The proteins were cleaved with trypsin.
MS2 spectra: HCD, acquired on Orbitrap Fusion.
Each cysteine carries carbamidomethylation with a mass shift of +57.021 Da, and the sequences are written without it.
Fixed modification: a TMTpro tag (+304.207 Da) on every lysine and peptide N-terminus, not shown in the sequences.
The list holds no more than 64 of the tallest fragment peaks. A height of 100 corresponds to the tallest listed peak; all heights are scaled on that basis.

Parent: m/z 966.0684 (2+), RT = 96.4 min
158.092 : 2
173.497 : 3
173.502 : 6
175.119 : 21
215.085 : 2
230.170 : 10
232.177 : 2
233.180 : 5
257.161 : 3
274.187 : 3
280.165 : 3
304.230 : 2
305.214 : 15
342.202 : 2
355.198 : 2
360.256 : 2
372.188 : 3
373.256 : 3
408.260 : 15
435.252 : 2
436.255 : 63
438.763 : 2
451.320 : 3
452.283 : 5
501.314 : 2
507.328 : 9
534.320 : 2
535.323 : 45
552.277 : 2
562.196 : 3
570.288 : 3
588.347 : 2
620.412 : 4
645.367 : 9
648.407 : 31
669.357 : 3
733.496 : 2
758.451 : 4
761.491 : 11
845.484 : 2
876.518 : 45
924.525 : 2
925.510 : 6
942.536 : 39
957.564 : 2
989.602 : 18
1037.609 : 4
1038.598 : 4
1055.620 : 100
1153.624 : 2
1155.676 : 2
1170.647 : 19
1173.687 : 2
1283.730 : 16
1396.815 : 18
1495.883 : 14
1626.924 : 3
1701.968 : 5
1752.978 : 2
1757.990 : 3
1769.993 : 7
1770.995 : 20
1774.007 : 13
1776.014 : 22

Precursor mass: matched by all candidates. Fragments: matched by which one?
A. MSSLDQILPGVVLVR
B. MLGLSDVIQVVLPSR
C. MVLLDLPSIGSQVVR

C - MVLLDLPSIGSQVVR.

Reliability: very high
Marked peaks: [(158.092, "y1-NH3"), (175.119, "y1"), (257.161, "y2-NH3"), (274.187, "y2"), (305.214, "whole tag"), (342.202, "internal LLD"), (355.198, "internal PSIG"), (372.188, "internal GSQV"), (373.256, "y3"), (408.260, "a1"), (436.255, "b1"), (501.314, "y4"), (507.328, "a2"), (535.323, "b2"), (570.288, "internal PSIGSQ"), (588.347, "y5"), (620.412, "a3"), (645.367, "y6"), (648.407, "b3"), (733.496, "a4"), (758.451, "y7"), (761.491, "b4"), (845.484, "y8"), (876.518, "b5"), (924.525, "y9-H2O"), (925.510, "y9-NH3"), (942.536, "y9"), (957.564, "prec-NH3²⁺"), (989.602, "b6"), (1037.609, "y10-H2O"), (1038.598, "y10-NH3"), (1055.620, "y10"), (1153.624, "y11-NH3"), (1155.676, "b8-H2O"), (1170.647, "y11"), (1173.687, "b8"), (1283.730, "y12"), (1396.815, "y13"), (1495.883, "y14")]